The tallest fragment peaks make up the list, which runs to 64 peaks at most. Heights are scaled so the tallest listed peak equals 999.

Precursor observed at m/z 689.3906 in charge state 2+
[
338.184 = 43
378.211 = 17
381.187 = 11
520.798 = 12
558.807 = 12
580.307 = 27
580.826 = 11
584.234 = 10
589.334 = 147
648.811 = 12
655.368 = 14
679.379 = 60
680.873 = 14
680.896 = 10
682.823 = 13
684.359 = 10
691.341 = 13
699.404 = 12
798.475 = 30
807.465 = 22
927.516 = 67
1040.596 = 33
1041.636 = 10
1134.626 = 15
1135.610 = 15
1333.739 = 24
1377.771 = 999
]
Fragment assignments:
b3: 338.18
y9(2+): 520.80
b10-H2O(2+): 558.81
b5: 580.31
y10-NH3(2+): 580.83
y10(2+): 589.33
b6: 679.38
precursor-NH3(2+): 680.87
y6: 699.40
y7: 798.48
b7: 807.47
y8: 927.52
y9: 1040.60
b10: 1134.63
precursor: 1377.77
Top candidate: TVHIEVKPETPK
Confidence: 0.99
Mods: none; Molecular formula: C62H104N16O19; Monoisotopic mass: 1376.7664 Da; Bond coverage: 7 of 11; Measured neutral mass: 1376.767 Da; Residues whose order the peaks leave open: T1-V2, P8-T10, P11-K12

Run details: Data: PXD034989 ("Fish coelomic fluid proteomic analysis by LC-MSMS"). Enzyme: trypsin. Spectrometer: timsTOF Pro.